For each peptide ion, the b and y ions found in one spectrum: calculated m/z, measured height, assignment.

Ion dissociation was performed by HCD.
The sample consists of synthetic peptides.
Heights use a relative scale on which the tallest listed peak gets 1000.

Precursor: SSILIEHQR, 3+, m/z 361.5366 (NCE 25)
[175.071,250] b2
[175.119,140] y1
[220.622,100] y3^2
[285.143,70] y4^2
[288.155,30] b3
[303.178,150] y2
[341.685,500] y5^2
[398.227,1000] y6^2
[440.236,390] y3
[454.769,310] y7^2
[498.285,140] y8^2
[569.279,890] y4
[682.363,850] y5
[795.447,350] y6

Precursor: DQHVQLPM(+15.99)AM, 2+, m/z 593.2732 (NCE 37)
[150.058,450] y1
[221.095,280] y2
[244.093,30] b2
[304.643,50] b5^2
[361.185,70] b6^2
[368.131,70] y3
[381.152,660] b3
[409.711,270] b7^2
[465.184,310] y4
[480.220,480] b4
[608.279,830] b5
[706.326,20] y6
[721.363,1000] b6
[818.416,40] b7
[965.451,70] b8

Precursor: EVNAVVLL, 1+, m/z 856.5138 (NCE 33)
[229.118,90] b2
[245.186,50] y2
[343.161,320] b3
[414.198,1000] b4
[513.267,590] b5
[612.335,140] b6
[725.419,20] b7